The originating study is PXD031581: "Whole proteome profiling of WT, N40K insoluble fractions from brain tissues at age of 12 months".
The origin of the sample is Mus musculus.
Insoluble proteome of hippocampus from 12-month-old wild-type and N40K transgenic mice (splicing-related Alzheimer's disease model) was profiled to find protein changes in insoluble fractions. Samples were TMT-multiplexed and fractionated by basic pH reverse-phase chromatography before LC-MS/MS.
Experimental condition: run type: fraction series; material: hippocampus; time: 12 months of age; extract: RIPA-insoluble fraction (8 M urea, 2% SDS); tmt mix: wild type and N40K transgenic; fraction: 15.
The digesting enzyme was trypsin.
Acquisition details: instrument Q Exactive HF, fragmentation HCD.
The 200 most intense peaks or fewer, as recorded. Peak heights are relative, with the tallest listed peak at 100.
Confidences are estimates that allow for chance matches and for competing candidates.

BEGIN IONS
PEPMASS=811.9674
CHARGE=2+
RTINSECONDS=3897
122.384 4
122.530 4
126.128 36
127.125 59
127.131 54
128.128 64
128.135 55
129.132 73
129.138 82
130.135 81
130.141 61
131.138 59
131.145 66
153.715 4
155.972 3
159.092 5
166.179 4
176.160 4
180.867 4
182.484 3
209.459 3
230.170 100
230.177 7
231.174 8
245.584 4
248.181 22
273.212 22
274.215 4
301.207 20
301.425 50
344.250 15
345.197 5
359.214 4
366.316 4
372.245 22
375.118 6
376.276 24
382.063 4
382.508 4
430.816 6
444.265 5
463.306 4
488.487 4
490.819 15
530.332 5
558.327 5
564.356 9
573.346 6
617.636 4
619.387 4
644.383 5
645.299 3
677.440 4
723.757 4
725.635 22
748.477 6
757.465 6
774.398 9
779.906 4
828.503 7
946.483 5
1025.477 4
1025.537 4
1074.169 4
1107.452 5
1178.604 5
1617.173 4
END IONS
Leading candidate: [+229.1629]-AAWTDTALTSK[+229.1629] (confident, 99%)
Formula: C67[13C]8H121N15[15N]2O22
Calculated mass: 1621.9081 Da
Share of listed intensity explained: 78%
Bonds covered: 9 of 10
Neutral mass: 1621.920 Da
Residues the ladder does not order: T4-D5
Assigned peaks:
mz,ion
126.128,reporter
127.125,reporter
127.131,reporter
128.128,reporter
128.135,reporter
129.132,reporter
129.138,reporter
130.135,reporter
130.141,reporter
131.138,reporter
131.145,reporter
159.092,imm W
230.170,cleaved tag
231.174,cleaved tag iso1
273.212,a_1
274.215,a_1 iso1
301.207,b_1
344.250,a_2
372.245,b_2
376.276,y_1
463.306,y_2
530.332,a_3
558.327,b_3
564.356,y_3
677.440,y_4
748.477,y_5
774.398,b_5
946.483,b_7